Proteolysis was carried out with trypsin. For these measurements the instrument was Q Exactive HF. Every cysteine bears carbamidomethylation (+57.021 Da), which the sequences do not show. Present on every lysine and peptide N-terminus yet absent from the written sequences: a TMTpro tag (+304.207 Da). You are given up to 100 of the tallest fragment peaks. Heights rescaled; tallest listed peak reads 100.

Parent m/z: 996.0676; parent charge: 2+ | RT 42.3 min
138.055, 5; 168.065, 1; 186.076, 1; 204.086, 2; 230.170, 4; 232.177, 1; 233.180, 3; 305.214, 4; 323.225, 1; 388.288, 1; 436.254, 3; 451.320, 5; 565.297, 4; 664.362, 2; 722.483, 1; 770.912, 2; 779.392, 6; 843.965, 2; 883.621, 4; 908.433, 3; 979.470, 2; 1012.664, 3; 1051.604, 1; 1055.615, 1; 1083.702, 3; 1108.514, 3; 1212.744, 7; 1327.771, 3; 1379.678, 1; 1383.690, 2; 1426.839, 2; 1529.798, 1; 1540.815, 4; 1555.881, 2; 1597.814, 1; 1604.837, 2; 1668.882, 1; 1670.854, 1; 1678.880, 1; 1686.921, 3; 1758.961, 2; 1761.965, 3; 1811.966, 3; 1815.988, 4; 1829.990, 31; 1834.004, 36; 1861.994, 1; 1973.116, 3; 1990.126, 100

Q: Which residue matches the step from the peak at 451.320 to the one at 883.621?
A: The difference is 432.301, which corresponds to lysine (K) with a TMTpro tag, residue mass 432.302.

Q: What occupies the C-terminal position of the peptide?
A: Lysine, symbol K.

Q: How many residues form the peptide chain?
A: 9 amino acid residues.

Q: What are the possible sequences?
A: MEVDEAEKK, near certain, 99%

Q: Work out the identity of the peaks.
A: 305.214 (cleaved tag); 436.254 (b1); 451.320 (y1); 565.297 (b2); 664.362 (b3); 770.912 (b8^2); 779.392 (b4); 883.621 (y2); 908.433 (b5); 979.470 (b6); 1012.664 (y3); 1083.702 (y4); 1108.514 (b7); 1212.744 (y5); 1327.771 (y6); 1426.839 (y7); 1540.815 (b8); 1555.881 (y8)

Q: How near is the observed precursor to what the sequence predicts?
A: The mass error is -1.0 ppm, as the calculated m/z is 996.0686.

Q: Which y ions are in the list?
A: y1, y2, y3, y4, y5, y6, y7 and y8.

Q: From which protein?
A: 26S proteasome non-ATPase regulatory subunit 1 (Psmd1, O88761), residues 854 to 862.

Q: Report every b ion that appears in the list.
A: b1, b2, b3, b4, b5, b6, b7 and b8.